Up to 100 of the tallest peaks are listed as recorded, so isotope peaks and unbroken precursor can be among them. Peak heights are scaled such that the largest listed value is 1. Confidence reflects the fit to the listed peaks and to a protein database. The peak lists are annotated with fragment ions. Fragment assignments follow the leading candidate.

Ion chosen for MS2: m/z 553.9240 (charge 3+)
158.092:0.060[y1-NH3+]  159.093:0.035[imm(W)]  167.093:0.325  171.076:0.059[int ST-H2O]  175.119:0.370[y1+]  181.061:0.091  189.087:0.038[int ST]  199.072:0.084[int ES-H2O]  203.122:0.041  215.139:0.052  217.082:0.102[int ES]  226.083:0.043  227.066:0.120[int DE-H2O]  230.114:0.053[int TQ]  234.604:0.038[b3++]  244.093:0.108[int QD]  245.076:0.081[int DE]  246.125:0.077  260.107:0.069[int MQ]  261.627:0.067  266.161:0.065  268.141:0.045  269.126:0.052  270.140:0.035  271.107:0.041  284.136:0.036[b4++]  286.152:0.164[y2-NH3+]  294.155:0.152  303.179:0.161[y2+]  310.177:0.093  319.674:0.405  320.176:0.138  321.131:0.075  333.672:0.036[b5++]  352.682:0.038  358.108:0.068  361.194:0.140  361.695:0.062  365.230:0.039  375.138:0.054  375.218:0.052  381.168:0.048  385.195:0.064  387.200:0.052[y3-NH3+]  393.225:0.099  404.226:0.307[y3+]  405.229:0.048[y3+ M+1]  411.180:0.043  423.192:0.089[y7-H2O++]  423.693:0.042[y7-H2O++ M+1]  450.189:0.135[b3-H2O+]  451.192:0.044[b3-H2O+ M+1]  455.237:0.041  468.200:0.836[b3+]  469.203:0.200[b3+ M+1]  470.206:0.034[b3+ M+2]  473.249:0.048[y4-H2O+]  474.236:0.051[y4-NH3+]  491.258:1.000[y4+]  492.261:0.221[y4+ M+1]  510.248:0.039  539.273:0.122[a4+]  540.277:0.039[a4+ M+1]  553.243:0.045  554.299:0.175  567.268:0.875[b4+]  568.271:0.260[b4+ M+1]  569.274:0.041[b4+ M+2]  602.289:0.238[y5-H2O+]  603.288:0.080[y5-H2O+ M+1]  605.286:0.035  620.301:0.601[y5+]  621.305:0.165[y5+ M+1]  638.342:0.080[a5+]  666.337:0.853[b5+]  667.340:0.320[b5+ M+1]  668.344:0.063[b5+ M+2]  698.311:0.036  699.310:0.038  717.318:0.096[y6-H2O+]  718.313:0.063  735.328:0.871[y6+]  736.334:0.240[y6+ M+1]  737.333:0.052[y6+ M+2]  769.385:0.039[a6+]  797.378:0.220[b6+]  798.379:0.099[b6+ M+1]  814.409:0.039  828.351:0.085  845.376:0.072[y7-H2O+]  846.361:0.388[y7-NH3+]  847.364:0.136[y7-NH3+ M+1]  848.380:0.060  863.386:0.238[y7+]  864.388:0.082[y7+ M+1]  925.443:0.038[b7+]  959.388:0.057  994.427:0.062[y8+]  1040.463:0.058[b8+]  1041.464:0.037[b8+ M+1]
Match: (cam)-SWHVVMQDESTQR
Est. probability: 0.35
Next best: SWH(cam)VVMQDESTQR (confidence 0.35)
The fragments leave the site open.
Measured neutral mass: 1658.750 Da

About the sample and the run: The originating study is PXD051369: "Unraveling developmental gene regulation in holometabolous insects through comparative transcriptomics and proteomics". Sample from Bombyx mori. The sample: material: whole animal; time: egg, freshly laid (white); stage: egg. Enzyme used for proteolysis: trypsin. Instrument: Orbitrap Exploris 480 (fragmentation by HCD).